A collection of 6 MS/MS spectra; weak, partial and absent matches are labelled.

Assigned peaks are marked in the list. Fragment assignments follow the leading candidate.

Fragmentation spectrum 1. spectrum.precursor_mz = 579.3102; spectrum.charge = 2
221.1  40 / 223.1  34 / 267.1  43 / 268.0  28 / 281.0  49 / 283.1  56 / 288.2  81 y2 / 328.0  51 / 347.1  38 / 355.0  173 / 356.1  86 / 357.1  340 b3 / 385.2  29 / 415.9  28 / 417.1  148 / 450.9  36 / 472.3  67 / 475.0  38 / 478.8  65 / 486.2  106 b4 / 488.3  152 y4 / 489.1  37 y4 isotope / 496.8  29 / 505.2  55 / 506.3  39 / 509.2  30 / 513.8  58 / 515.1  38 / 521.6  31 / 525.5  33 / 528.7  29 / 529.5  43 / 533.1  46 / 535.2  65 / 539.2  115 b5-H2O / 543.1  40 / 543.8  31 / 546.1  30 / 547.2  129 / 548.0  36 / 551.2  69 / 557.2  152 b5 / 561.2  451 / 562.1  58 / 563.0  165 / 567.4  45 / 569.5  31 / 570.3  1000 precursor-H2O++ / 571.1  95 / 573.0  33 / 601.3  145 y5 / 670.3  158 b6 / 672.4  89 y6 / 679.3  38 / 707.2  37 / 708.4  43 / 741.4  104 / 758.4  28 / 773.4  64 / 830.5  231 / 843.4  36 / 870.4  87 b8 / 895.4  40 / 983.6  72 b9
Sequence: [Acetyl]-EGQEALSLLR
Match probability: 65%
Not ruled out: none of these (confidence 35%)

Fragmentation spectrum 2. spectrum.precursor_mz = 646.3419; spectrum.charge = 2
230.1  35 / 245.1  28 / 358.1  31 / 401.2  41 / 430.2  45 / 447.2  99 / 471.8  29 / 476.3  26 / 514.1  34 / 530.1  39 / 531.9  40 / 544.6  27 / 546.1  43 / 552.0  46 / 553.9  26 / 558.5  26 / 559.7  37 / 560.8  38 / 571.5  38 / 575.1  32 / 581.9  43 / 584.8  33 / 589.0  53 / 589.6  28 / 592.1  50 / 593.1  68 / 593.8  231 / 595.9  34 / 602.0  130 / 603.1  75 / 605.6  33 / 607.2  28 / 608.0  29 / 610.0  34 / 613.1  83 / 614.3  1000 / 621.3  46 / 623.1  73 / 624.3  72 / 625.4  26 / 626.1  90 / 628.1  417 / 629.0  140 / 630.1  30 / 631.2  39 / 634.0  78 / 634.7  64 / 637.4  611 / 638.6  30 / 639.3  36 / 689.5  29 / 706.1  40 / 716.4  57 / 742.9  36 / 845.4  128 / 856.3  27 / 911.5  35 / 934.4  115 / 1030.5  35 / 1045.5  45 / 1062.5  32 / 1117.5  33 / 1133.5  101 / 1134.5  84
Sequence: unidentified

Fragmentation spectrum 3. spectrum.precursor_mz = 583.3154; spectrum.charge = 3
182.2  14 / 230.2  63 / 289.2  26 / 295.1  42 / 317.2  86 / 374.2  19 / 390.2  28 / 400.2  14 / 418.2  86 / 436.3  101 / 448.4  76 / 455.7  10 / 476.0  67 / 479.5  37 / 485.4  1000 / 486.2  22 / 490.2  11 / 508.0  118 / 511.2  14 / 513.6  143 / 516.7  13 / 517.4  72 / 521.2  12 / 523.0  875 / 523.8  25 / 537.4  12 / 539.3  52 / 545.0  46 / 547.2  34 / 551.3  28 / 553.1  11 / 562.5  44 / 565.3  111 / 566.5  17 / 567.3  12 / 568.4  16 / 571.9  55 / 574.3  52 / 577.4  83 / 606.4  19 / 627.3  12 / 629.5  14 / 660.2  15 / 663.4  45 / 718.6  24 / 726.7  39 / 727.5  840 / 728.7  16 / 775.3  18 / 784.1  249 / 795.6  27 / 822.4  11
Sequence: none found

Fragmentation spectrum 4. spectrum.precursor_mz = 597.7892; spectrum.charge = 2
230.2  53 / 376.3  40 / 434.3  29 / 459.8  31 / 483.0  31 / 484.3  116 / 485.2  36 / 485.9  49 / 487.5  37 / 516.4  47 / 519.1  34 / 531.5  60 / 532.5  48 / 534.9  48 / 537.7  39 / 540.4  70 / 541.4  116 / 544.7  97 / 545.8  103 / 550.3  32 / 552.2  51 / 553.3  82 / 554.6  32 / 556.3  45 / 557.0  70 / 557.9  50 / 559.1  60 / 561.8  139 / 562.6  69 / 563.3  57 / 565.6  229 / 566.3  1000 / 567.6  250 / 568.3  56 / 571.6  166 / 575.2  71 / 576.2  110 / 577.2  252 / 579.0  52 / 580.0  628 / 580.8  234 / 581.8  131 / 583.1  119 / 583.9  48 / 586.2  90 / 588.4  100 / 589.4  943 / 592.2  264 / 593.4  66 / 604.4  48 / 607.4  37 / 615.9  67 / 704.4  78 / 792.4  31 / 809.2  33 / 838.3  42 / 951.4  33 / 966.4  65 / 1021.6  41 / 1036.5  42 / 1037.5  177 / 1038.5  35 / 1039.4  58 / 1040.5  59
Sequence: unassigned

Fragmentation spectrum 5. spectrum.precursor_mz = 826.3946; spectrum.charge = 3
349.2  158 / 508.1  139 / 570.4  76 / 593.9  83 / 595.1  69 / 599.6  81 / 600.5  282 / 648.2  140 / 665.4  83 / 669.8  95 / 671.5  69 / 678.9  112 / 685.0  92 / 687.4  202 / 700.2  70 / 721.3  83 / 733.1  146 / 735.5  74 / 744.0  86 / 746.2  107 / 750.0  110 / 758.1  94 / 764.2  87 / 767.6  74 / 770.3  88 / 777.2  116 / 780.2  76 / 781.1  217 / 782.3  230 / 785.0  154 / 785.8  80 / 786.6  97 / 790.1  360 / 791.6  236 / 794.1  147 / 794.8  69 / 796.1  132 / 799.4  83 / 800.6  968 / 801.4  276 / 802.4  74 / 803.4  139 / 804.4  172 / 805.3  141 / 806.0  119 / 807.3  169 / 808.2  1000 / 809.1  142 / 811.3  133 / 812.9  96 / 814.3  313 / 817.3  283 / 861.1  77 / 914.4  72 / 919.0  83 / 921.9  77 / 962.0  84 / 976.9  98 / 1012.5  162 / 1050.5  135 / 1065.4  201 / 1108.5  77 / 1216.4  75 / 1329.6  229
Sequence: no confident match

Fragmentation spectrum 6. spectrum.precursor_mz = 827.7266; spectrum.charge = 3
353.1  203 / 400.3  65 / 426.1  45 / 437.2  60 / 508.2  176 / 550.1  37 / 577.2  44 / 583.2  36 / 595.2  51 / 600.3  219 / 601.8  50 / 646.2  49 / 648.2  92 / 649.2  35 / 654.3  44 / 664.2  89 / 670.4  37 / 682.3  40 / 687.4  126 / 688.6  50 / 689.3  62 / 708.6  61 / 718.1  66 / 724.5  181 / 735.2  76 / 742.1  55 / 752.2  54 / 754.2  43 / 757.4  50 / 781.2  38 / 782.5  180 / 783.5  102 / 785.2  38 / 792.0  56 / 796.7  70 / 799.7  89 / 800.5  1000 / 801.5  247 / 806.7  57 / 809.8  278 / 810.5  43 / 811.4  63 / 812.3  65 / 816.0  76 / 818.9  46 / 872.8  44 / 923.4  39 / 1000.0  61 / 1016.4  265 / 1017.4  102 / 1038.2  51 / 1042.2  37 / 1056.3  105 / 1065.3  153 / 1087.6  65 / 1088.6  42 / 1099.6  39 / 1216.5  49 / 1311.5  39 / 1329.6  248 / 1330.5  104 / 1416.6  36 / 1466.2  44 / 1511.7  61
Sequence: no reliable match

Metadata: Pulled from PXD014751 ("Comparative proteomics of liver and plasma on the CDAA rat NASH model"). The sample analysed here came from Rattus norvegicus. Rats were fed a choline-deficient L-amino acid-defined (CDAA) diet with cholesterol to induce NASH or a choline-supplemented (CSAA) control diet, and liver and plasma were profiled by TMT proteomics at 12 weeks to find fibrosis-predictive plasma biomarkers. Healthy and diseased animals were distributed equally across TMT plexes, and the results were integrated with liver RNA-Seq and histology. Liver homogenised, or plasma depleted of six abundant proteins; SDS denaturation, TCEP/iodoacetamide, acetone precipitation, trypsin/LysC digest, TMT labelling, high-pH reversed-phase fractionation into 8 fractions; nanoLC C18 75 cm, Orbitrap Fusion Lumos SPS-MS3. Sample details: strain: Han Wistar (RjHan:WI); time: 12 weeks on diet; diet: CDAA and CSAA animals mixed in one TMT plex. Peptides were generated by digestion with trypsin. Spectra were acquired by CID fragmentation; the instrument was Orbitrap Fusion Lumos. Fragment tolerance: 0.5 m/z.